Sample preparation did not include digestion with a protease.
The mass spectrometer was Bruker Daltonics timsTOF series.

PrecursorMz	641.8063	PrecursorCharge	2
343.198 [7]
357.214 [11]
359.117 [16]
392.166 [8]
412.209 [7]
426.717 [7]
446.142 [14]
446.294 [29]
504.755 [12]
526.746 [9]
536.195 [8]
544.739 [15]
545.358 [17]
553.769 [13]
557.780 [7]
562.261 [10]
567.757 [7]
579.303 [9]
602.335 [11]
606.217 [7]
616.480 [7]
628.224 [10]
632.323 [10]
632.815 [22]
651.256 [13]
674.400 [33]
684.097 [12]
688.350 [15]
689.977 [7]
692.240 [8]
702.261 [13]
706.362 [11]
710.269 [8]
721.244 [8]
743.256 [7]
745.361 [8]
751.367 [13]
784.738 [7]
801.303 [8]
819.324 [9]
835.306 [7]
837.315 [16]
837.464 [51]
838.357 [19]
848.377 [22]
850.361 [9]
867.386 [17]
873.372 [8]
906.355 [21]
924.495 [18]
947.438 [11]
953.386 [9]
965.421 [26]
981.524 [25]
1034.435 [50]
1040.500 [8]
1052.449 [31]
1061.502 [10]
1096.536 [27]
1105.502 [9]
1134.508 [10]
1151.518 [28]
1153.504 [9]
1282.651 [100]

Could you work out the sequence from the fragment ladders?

Precursor m/z 641.8063, charge 2+, neutral mass 1281.598 Da.

The y ladder begins at 19.018 (water plus a proton) and is read from the C-terminus:
y ion 446.294: +427.276 = a gap, left open
y ion 545.358: +99.064 = V
y ion 674.400: +129.042 = E
y ion 837.464: +163.064 = Y
y ion 924.495: +87.031 = S
y ion 981.524: +57.029 = G
y ion 1096.536: +115.012 = D
The last y ion falls 186.07 short of MH+, which corresponds to possibly W, or A + D, or E + G

b ladder from the N-terminus, baseline proton = 1.007:
b ion 359.117: +358.110 = a gap, left open
b ion 446.142: +87.025 = S
b ion 837.315: +391.173 = a gap, left open
b ion 965.421: +128.106 = K
b ion 1052.449: +87.028 = S
b ion 1151.518: +99.069 = V
End of the b ladder to MH+ - H2O: 113.08 = L/I

From these steps alone: {186.07}DGSYEVKSVL. L = Leu or Ile.

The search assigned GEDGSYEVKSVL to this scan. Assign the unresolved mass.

186.07 Da is GE, whose residues add up to 186.064.
Total: 1281.609 Da calculated, 1281.598 Da from the precursor.

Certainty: 99%
Peak annotations: 357.214 = internal EVK, 359.117 = b4, 446.142 = b5, 446.294 = y4, 545.358 = y5, 567.757 = b11-NH3++, 632.815 = parent-H2O++, 674.400 = y6, 819.324 = b8-H2O, 837.315 = b8, 837.464 = y7, 924.495 = y8, 965.421 = b9, 981.524 = y9, 1034.435 = b10-H2O, 1052.449 = b10, 1096.536 = y10, 1134.508 = b11-NH3, 1151.518 = b11